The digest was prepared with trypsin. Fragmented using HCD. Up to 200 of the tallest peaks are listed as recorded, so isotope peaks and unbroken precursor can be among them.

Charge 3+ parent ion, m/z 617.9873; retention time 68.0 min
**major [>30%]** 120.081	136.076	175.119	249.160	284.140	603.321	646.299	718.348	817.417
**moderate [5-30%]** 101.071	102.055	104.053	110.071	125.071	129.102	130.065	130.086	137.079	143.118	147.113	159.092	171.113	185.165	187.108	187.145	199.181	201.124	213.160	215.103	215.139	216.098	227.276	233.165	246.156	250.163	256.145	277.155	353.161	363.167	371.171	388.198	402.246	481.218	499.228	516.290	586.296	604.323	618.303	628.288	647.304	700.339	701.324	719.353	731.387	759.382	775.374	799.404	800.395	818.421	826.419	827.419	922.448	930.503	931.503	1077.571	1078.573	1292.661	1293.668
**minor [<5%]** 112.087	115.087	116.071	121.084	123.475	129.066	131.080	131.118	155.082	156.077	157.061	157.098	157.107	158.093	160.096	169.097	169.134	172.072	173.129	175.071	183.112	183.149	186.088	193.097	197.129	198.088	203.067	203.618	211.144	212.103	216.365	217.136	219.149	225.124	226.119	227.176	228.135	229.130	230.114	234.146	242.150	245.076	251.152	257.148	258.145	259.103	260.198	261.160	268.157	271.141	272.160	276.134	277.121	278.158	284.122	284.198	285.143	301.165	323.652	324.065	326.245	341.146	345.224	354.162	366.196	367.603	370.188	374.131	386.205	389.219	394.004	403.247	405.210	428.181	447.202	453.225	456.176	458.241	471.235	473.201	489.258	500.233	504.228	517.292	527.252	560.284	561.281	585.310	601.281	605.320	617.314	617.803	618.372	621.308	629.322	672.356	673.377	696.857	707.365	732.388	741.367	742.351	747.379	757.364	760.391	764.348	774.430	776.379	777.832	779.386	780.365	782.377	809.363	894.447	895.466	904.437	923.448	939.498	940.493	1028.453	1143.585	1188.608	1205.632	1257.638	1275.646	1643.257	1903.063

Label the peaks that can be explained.
175.12 is y1, 246.16 is y2, 345.22 is y3, 402.25 is y4, 516.29 is y5, 603.32 is y6, 718.35 is y7, 817.42 is y8, 930.50 is y9, 1077.57 is y10, 1205.63 is y11, 1292.66 is y12, 277.16 is b2, 560.28 is b4, 775.37 is b6, 922.45 is b7, 157.11 is y1-H2O, 158.09 is y1-NH3, 229.13 is y2-NH3, 585.31 is y6-H2O, 586.30 is y6-NH3, 700.34 is y7-H2O, 701.32 is y7-NH3, 799.40 is y8-H2O, 800.40 is y8-NH3, 1188.61 is y11-NH3, 757.36 is b6-H2O, 904.44 is b7-H2O, 249.16 is a2, 747.38 is a6, 894.45 is a7, 129.10 is int GV-CO, 143.12 is int VA-CO, 157.10 is int GV, 171.11 is int VA, 172.07 is int NG, 175.07 is int DS-CO, 185.17 is int IV-CO, 187.11 is int VD-CO, 198.09 is int SQ-H2O, 203.07 is int DS, 213.16 is int IV, 215.10 is int VD, 216.10 is int SQ, 228.14 is int GVA, 233.17 is int FI-CO, 256.15 is int PW-CO, 259.10 is int SNG, 261.16 is int FI, 271.14 is int NGV, 276.13 is int QF, 284.14 is int PW, 353.16 is int PWS-H2O, 363.17 is int SQF, 371.17 is int PWS, 374.13 is int DSNG, 389.22 is int QFI, 447.20 is int YPW, 499.23 is int PWSQ, 646.30 is int PWSQF, 759.38 is int PWSQFI, 101.07 is Q immonium, 112.09 is R-NH3 immonium, 120.08 is F immonium, 136.08 is Y immonium, 159.09 is W immonium, 121.08 is F immonium 13C, 137.08 is Y immonium 13C, 160.10 is W immonium 13C, 250.16 is a2 13C, 257.15 is int PW-CO 13C, 278.16 is b2 13C, 285.14 is int PW 13C, 354.16 is int PWS-H2O 13C, 403.25 is y4 13C, 500.23 is int PWSQ 13C, 517.29 is y5 13C, 604.32 is y6 13C, 605.32 is y6 13C2, 647.30 is int PWSQF 13C, 719.35 is y7 13C, 760.39 is int PWSQFI 13C, 776.38 is b6 13C, 818.42 is y8 13C, 923.45 is b7 13C, 931.50 is y9 13C, 1078.57 is y10 13C, 1293.67 is y12 13C

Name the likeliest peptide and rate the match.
{"LYPWSQFIVDSNGVAR": 0.99}

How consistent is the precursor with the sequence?
The calculated m/z equals 617.9845; accordingly, the error equals +4.6 ppm.

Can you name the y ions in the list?
y1, y2, y3, y4, y5, y6, y7, y8, y9, y10, y11 and y12.

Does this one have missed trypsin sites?
No missed sites.